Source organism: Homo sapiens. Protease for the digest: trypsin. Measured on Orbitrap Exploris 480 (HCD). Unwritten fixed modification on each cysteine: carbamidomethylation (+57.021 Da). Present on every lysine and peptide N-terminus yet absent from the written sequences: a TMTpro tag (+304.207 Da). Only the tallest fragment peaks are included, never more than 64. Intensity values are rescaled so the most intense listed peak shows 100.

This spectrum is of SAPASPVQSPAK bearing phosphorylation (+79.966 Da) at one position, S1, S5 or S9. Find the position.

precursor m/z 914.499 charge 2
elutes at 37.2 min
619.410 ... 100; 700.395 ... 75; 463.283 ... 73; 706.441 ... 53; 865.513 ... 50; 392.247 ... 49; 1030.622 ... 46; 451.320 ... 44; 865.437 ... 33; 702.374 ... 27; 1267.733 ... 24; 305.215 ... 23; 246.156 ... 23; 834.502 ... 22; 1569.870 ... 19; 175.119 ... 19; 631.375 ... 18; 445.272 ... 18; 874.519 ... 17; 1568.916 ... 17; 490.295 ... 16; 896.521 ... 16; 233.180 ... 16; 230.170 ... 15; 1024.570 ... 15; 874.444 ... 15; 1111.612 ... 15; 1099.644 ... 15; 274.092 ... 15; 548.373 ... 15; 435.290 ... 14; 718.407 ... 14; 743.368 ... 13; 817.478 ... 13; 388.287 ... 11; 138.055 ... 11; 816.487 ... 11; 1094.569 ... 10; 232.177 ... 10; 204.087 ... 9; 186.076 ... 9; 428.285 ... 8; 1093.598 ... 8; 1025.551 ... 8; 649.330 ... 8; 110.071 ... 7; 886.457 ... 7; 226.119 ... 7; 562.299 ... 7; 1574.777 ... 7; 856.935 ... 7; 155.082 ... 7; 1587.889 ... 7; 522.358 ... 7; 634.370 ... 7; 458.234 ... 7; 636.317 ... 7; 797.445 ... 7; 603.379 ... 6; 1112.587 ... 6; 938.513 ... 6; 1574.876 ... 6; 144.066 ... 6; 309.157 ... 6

The modification is assigned to S5: SAPAS[Phospho]PVQSPAK. The evidence from b1 at 392.247, b2 at 463.283 and b4 at 631.375 fits S5 and not S1. The ions y4 at 706.441, y5 at 834.502 and y7 at 1030.622 fit S5 and not S9.

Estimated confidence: secure
Annotation: [(619.410, "y3"), (700.395, "b5-H3PO4"), (463.283, "b2"), (706.441, "y4"), (865.513, "precursor-H3PO4^2"), (392.247, "b1"), (1030.622, "y7"), (451.320, "y1"), (1267.733, "y10-H3PO4"), (305.215, "intact tag"), (834.502, "y5"), (631.375, "b4"), (445.272, "b2-H2O"), (896.521, "b7-H3PO4"), (1024.570, "b8-H3PO4"), (1111.612, "b9-H3PO4"), (1099.644, "y8-H3PO4"), (435.290, "a2"), (817.478, "y5-NH3"), (816.487, "y5-H2O"), (522.358, "y2"), (634.370, "y10-H3PO4^2"), (797.445, "b6-H3PO4"), (603.379, "a4")]